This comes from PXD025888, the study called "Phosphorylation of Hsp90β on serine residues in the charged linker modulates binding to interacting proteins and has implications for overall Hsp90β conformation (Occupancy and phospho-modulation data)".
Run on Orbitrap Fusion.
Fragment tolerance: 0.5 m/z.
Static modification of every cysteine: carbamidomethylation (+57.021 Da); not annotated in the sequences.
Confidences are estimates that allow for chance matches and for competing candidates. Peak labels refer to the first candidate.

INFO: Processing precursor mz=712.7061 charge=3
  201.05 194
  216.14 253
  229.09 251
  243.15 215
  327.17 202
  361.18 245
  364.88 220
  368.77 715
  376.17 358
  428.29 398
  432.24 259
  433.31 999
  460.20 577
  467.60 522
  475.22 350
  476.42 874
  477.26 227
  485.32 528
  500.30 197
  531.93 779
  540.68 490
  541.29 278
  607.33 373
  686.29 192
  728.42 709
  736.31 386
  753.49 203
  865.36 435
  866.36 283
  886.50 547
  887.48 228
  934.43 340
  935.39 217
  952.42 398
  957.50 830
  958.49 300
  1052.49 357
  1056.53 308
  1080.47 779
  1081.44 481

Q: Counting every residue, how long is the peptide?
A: 19 residues long.

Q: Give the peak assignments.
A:
ion	m/z
y4+	500.30
y6+	728.42
y6++	364.88
y8+	886.50
y9+	957.50
y10+	1056.53
b3+	361.18
b4+	460.20
b5+	607.33
b6+	736.31
b6++	368.77
b7+	865.36
b7++	433.31
b8+	952.42
b9+	1080.47
b9++	540.68
b14++	753.49
b8-H2O+	934.43
a4+	432.24
b7+ M+1	866.36
y8+ M+1	887.48
y9+ M+1	958.49
b9+ M+1	1081.44

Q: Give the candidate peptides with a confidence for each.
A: R(+10)GHVFEESQVAGTPMFVVK(+8)
Match probability: 0.99

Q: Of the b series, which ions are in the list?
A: b3, b4, b5, b6, b7, b8, b9 and b14.

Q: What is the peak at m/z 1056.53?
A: For m/z 1056.53, the assignment is y10+: the last 10 residues (VAGTPMFVVK), charge 1+.